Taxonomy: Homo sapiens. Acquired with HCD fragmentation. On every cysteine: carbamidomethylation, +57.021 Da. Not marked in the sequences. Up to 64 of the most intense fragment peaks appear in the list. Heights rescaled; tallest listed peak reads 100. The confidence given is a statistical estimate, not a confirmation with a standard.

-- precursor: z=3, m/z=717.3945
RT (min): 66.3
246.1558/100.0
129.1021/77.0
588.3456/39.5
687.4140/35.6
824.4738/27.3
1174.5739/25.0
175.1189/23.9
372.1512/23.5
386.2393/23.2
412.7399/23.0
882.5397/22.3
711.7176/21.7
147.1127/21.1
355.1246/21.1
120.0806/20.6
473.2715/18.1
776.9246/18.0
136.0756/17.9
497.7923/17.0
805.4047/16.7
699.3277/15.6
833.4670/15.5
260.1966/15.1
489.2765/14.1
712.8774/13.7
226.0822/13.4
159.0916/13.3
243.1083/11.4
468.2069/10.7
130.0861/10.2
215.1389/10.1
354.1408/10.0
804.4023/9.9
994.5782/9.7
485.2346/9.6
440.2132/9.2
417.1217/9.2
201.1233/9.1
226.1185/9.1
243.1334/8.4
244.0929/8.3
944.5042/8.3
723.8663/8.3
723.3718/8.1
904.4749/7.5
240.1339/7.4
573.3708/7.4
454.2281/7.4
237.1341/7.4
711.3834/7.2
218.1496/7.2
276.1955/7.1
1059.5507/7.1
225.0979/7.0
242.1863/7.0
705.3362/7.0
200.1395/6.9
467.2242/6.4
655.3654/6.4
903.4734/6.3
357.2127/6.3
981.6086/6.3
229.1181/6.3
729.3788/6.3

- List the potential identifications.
  QNEILKDLSDGIHVVKDAR [99%]

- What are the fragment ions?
  y1: 175.1189
internal LS: 201.1233
internal EI-CO: 215.1389
b2-H2O: 225.0979
b2-NH3: 226.0822
internal DL: 229.1181
internal HV: 237.1341
internal LK: 242.1863
b2: 243.1083
internal EI: 243.1334
internal NE: 244.0929
y2: 246.1558
b3-H2O: 354.1408
b3-NH3: 355.1246
internal LKD: 357.2127
b3: 372.1512
y7^2: 412.7399
b4-H2O: 467.2242
b4-NH3: 468.2069
b4: 485.2346
y4: 489.2765
y9^2: 497.7923
y5: 588.3456
y12^2: 655.3654
y6: 687.4140
precursor-H2O^3: 711.3834
precursor-NH3^3: 711.7176
y13^2: 712.8774
b13-H2O^2: 723.3718
b13-NH3^2: 723.8663
y14^2: 776.9246
y7: 824.4738
y15^2: 833.4670
y9: 994.5782